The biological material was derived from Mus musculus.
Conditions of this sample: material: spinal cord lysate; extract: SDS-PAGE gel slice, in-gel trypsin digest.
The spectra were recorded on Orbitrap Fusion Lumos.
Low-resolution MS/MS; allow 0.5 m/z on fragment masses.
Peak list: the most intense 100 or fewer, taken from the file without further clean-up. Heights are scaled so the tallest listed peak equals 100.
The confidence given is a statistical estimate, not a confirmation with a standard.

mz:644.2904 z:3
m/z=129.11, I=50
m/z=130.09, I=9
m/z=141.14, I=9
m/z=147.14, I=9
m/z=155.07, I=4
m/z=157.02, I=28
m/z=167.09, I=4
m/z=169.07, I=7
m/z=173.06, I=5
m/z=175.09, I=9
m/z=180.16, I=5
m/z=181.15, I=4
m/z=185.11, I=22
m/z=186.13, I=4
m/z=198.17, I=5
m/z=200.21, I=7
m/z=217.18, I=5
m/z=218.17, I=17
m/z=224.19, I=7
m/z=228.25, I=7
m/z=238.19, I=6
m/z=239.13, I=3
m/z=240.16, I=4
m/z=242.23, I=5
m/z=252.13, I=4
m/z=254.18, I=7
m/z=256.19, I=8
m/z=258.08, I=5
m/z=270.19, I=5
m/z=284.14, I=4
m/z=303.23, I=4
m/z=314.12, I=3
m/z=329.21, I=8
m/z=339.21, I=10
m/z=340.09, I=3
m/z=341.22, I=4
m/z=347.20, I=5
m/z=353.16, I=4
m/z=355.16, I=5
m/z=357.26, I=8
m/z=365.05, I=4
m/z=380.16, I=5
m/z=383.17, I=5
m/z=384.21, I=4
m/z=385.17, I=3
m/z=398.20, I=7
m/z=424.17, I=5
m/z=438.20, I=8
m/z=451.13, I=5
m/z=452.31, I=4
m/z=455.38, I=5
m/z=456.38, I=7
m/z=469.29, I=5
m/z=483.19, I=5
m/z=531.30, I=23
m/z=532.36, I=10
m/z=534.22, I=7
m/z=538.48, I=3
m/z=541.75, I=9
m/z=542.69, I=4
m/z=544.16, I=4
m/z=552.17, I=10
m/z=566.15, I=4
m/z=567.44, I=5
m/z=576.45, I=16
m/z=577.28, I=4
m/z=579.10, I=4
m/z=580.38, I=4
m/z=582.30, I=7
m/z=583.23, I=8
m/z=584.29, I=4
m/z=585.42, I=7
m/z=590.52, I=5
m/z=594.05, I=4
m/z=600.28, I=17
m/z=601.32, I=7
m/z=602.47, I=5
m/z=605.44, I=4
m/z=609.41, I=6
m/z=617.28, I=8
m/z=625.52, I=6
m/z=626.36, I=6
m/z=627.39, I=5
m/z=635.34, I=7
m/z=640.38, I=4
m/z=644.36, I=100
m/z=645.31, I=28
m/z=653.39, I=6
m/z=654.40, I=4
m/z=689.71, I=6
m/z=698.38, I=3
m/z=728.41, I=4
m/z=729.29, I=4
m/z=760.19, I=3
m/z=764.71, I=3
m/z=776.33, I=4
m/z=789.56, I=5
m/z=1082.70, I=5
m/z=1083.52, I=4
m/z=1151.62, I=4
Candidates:
1. SPATVKS(ph)PGEAKS(ph)PSEAK, probability 0.98
Modifications: phosphorylation on S7 and phosphorylation on S13
Calculated monoisotopic mass: 1929.8486 Da
Mass error: +0.4 ppm
Bonds covered: 8 of 17
Source protein: Neurofilament heavy polypeptide (Nefh, P19246)
Observed mass: 1929.849 Da
Residues the ladder does not order: S1-P2, V5-K12, P14-S15
Peak labels:
129.11 y1-H2O
147.14 y1
157.02 a2
167.09 b2-H2O
185.11 b2
218.17 y2
256.19 b3
339.21 b4-H2O
347.20 y3
357.26 b4
531.30 y5
532.36 y5 iso1
600.28 y6-H3PO4
601.32 y6-H3PO4 iso1
617.28 b12(2+)
625.52 y12-H3PO4(2+)
653.39 b7-H3PO4
698.38 y6
728.41 y7-H3PO4
789.56 y15-H3PO4(2+)